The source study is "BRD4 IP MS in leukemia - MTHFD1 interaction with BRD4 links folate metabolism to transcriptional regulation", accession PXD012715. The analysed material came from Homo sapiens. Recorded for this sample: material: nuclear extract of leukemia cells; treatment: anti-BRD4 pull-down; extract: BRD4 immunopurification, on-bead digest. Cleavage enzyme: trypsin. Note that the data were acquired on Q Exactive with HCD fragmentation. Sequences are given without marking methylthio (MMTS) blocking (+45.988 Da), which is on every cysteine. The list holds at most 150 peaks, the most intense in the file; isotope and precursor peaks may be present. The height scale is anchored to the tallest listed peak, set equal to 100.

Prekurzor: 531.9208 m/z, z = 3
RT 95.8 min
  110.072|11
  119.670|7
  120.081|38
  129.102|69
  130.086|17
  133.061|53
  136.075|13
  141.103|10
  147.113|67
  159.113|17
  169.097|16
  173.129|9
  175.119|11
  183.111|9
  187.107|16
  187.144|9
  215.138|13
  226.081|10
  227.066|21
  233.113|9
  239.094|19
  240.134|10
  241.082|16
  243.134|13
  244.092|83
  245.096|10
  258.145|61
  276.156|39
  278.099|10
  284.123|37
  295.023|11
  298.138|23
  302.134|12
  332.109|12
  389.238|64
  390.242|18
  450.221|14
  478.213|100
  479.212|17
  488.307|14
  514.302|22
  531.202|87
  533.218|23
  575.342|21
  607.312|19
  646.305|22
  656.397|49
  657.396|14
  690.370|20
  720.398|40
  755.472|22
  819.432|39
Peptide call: KCSLPAEEDSVLEK
Confidence: 99%
PTMs: only the fixed ones | Molecular formula: C66H112N16O25S2 | Calculated monoisotopic mass: 1592.7426 Da | Precursor error: -1.3 ppm | Intensity explained: 46% | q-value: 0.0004 | Organism: Homo sapiens | Measured neutral mass: 1592.741 Da | Residues whose order the peaks leave open: K1-C2, S3-L4, P5-A6
Peak annotations: b4 (478.21), y1-H2O (129.10), y1 (147.11), y3 (389.24), y2-H2O (258.15), y2 (276.16), int. DSV-H2O (284.12), int. PAE (298.14), b6 (646.31), y5 (575.34), y6 (690.37), y3 isotope (390.24), b4 isotope (479.21), y1-NH3 (130.09), a4 (450.22), y4 (488.31), int. EDS (332.11), int. DSV (302.13), b2 (278.10)